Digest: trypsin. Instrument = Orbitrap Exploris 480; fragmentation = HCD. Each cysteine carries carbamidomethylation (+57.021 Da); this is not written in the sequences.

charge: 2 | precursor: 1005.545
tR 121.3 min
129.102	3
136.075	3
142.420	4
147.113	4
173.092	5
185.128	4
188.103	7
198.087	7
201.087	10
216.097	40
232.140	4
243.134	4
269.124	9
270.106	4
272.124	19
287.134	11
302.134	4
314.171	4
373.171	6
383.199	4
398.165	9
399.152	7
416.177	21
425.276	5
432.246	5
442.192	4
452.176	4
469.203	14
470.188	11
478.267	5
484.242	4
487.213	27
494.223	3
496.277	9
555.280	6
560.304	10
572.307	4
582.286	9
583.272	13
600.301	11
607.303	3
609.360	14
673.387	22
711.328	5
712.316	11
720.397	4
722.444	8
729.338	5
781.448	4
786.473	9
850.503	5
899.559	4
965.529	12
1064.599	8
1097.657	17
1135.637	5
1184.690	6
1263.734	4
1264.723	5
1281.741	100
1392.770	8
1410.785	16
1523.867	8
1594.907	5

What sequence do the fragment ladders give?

For precursor m/z 1005.545 and charge 2+: neutral mass 2009.075 Da.

y ladder from the C-terminus, baseline water + proton = 19.018:
y1 147.113: +128.095 = K
y? 432.246: +285.133 = possibly E + R, or V + W (order not shown)
y? 560.304: +128.058 = Q
y? 673.387: +113.083 = L/I
y? 786.473: +113.086 = L/I
y? 899.559: +113.086 = L/I
y? 1097.657: +198.098 = possibly P + T (order not shown)
y? 1184.690: +87.033 = S
y? 1281.741: +97.051 = P
y? 1410.785: +129.044 = E
y? 1523.867: +113.082 = L/I
y? 1594.907: +71.040 = A
Subtract the last y ion from the whole peptide (MH+): 415.18 = unidentified residues

b series (read from the N-terminus; start 1.007, a proton):
b2 216.097: +215.090 = possibly N + T, or Q + S (order not shown)
b3 287.134: +71.037 = A
b4 416.177: +129.043 = E
b5 487.213: +71.036 = A
b6 600.301: +113.088 = L/I
b7 729.338: +129.037 = E

Putting the steps together: <gap 215.090>AEALEPS<gap 198.098>LLLQ<gap 285.133>K. This is not a full sequence. I and L are not distinguished.

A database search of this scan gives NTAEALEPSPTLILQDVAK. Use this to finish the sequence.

- NT: calculated 215.091, observed 215.090
- PT: calculated 198.100, observed 198.098
- DVA: calculated 285.132, observed 285.133
Whole peptide: calculated 2009.068 Da, measured 2009.075.

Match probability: 99%
Peak annotations: y1-H2O = 129.102, y1 = 147.113, int(TA) = 173.092, int(AL) = 185.128, a2 = 188.103, b2-H2O = 198.087, int(AE) = 201.087, b2 = 216.097, int(LE) = 243.134, b3-H2O = 269.124, b3-NH3 = 270.106, int(AEA) = 272.124, b3 = 287.134, int(TAE) = 302.134, int(EAL) = 314.171, int(TAEA) = 373.171, b4-H2O = 398.165, b4-NH3 = 399.152, b4 = 416.177, int(PTLI) = 425.276, y4 = 432.246, b5-H2O = 469.203, b5-NH3 = 470.188, b5 = 487.213, int(PSPTL) = 496.277, y5 = 560.304, a6 = 572.307, b6-H2O = 582.286, b6-NH3 = 583.272, b6 = 600.301, int(PSPTLI) = 609.360, y6 = 673.387, b7-H2O = 711.328, b7-NH3 = 712.316, b7 = 729.338, y7 = 786.473, y8 = 899.559, y10 = 1097.657, y11 = 1184.690, y12-H2O = 1263.734, y12-NH3 = 1264.723, y12 = 1281.741, y13-H2O = 1392.770, y13 = 1410.785, y14 = 1523.867, y15 = 1594.907